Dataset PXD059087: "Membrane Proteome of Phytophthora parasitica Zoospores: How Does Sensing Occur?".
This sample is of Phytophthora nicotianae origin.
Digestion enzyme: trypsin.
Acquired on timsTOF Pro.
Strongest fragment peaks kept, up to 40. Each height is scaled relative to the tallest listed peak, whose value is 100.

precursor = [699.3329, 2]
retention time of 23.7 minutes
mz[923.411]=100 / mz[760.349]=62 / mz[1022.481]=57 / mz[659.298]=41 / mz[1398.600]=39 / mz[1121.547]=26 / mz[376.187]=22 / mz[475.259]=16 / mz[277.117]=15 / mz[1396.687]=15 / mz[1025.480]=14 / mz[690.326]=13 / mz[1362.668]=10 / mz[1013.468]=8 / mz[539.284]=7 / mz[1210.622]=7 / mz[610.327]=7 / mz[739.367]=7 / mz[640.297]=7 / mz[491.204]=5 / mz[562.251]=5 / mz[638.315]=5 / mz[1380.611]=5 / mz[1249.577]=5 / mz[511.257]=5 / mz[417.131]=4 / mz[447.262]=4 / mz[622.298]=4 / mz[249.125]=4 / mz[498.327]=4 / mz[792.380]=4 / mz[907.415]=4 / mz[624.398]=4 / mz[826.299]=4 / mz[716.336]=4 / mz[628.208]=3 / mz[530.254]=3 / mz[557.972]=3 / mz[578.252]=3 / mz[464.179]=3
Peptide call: FEVVYTPADGGDK - confident
Elemental formula: C63H92N14O22
Precursor error: +0.1 ppm
Share of listed intensity explained: 70%
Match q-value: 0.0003
Peak annotations: {"y(9)": 923.41, "y(8)": 760.35, "b(9)": 1022.48, "y(7)": 659.30, "y(11)": 1121.55, "b(3)": 376.19, "b(4)": 475.26, "b(2)": 277.12, "precursor-H2O++": 690.33, "a(5)": 610.33, "b(6)": 739.37, "y(5)": 491.20, "y(6)": 562.25, "b(5)": 638.32, "a(4)": 447.26, "a(2)": 249.13}